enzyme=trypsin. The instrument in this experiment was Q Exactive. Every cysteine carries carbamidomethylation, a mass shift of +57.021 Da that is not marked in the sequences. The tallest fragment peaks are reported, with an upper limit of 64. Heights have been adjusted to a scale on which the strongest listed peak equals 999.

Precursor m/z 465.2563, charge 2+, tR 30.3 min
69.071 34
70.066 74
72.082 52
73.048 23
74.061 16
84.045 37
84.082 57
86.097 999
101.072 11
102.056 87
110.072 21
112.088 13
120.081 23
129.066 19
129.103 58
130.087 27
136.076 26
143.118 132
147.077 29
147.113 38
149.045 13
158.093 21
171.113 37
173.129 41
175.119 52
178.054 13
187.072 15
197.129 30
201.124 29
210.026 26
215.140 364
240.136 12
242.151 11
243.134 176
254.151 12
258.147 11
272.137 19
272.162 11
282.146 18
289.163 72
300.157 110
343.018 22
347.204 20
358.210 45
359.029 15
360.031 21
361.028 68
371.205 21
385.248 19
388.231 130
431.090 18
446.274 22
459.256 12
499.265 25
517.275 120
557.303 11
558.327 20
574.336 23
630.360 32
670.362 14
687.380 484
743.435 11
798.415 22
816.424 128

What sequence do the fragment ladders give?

In neutral form, the 2+ precursor at m/z 465.2563 has a mass of 928.498 Da.

y ladder, read from the C-terminal end, beginning with water plus a proton (19.018):
y1 175.119: +156.101 = R
y(n) 289.163: +114.044 = tentatively N, or G + G
y(n) 388.231: +99.068 = V
y(n) 517.275: +129.044 = E
y(n) 630.360: +113.085 = L/I
y(n) 687.380: +57.020 = G
y(n) 816.424: +129.044 = E
Remainder from the last y ion to MH+: 113.08 = L/I

The b-ion series, read from the N-terminus, with a start of 1.007 (one proton):
b2 243.134: +242.127 = possibly E + L/I, or K + N (order not shown)
b3 300.157: +57.023 = G

These singly charged ions give only part of the sequence: LEGLEV<gap 114.044>R. Any L could be I.

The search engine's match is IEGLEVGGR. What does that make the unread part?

The gap of 114.044 is GG, calculated 114.043.
Whole peptide: calculated 928.498 Da, measured 928.498.

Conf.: confident, 99%
Matched peaks: 72.082 immonium V, 84.045 immonium E-H2O, 86.097 immonium L/I, 102.056 immonium E, 112.088 immonium R-NH3, 143.118 internal GL-CO, 158.093 y1-NH3, 171.113 internal GL, 175.119 y1, 187.072 internal EG, 215.140 a2, 243.134 b2, 272.137 y3-NH3, 272.162 a3, 282.146 b3-H2O, 289.163 y3, 300.157 b3, 371.205 y4-NH3, 388.231 y4, 499.265 y5-H2O, 517.275 y5, 630.360 y6, 687.380 y7, 798.415 y8-H2O, 816.424 y8